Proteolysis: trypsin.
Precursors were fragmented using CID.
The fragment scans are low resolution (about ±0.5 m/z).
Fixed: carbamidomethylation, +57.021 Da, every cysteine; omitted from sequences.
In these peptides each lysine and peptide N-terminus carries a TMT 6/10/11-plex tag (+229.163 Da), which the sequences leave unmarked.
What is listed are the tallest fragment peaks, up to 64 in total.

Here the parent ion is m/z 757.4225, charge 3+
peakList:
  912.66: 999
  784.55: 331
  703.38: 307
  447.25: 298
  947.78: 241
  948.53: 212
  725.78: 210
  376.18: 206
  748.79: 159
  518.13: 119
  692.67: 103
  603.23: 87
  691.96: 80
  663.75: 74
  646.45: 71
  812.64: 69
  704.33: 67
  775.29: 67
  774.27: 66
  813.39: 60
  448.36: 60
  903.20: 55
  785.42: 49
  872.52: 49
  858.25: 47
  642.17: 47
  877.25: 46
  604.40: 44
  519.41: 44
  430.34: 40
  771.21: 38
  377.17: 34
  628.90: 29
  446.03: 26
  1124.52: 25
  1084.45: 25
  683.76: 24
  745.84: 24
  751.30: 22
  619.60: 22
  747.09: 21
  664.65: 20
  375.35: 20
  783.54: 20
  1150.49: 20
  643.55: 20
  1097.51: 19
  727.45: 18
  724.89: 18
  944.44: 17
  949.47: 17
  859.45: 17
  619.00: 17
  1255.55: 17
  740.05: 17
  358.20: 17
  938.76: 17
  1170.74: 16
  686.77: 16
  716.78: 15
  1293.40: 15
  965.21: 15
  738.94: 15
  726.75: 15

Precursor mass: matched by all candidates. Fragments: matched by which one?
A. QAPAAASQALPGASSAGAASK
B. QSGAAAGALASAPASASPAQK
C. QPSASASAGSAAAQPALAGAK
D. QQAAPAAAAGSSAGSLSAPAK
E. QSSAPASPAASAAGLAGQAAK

QSSAPASPAASAAGLAGQAAK, listed as E.

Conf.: almost certain, 99%
Peak labels: y1 376.18, y2 447.25, y3 518.13, y4 646.45, y5 703.38, y6 774.27, b4 603.23, b6 771.21, b7 858.25, b10 1097.51, b12 1255.55, b13²⁺ 663.75, b14²⁺ 692.67, b15²⁺ 748.79, b16²⁺ 784.55, b19²⁺ 912.66, b16-H2O²⁺ 775.29, b20²⁺ or y20-H2O²⁺ 947.78, y1 13C 377.17, y2 13C 448.36, b4 13C 604.40, y5 13C 704.33, b7 13C 859.45